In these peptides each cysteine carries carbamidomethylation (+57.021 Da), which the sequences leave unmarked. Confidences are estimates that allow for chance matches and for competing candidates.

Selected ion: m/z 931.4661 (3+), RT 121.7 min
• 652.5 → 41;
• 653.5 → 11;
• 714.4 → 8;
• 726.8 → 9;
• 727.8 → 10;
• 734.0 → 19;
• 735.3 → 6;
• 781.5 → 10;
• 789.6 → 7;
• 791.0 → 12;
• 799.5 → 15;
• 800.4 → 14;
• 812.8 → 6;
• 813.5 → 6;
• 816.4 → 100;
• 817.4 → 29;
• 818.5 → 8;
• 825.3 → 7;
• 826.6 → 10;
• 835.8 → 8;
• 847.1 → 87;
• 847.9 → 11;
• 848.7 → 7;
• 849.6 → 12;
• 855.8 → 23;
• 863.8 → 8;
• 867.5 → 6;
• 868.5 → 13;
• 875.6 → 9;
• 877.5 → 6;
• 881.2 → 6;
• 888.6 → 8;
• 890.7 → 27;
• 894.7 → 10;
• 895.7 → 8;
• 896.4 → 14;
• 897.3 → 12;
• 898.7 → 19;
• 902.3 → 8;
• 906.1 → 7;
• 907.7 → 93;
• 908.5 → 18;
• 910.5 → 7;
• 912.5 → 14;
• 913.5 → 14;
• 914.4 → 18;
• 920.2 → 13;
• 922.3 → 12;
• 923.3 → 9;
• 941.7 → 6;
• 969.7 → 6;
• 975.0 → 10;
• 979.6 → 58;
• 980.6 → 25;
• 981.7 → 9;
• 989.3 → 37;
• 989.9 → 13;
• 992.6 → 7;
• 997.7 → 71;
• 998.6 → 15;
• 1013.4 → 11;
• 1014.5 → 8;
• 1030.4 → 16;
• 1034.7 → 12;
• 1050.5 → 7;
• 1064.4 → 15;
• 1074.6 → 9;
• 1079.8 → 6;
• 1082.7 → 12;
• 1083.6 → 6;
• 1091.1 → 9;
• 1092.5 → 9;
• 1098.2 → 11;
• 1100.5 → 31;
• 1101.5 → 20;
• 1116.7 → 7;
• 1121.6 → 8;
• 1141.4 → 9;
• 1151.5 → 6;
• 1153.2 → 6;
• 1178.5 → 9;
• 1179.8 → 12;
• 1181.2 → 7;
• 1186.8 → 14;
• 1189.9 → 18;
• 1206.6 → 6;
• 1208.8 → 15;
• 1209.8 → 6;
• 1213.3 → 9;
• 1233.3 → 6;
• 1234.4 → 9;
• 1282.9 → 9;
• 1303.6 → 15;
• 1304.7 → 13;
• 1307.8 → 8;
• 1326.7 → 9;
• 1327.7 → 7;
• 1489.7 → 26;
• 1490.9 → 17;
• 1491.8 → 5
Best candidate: TLISPEGTITSPEYPNLYPLNANCK
Estimated probability: 0.99
Modified residues: only the fixed ones
Formula: C124H194N30O41S
Monoisotopic mass: 2791.3738 Da
Share of listed intensity explained: 50%
Backbone bonds with an ion: 12 of 24
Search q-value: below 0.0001
Residues the ladder does not order: T1-I3, P5-T8, T10-S11, P12-E13, P19-A22, N23-K25
Fragment annotation: [(652.5, "y11 2+"), (734.0, "y12 2+"), (816.4, "y7"), (817.4, "y7 M+1"), (847.1, "y14 2+"), (907.7, "b17 2+"), (912.5, "b9"), (979.6, "y8"), (980.6, "y8 M+1"), (989.3, "b18 2+"), (997.7, "y17 2+"), (1092.5, "y9"), (1100.5, "b11"), (1101.5, "b11 M+1"), (1186.8, "b22 2+"), (1189.9, "y21 2+"), (1206.6, "y10"), (1233.3, "y22 2+"), (1303.6, "y11"), (1304.7, "y11 M+1"), (1326.7, "b13"), (1327.7, "b13 M+1"), (1489.7, "b14"), (1490.9, "b14 M+1")]

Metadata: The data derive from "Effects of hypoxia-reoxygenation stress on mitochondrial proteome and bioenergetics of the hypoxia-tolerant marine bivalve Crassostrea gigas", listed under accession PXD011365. The sample under study is from Magallana gigas. The sample: material: gill mitochondria; extract: phosphoprotein-enriched mitochondrial proteins. Cleaved with trypsin. For these spectra the fragmentation method was CID. Fragment m/z values are accurate only to about 0.5.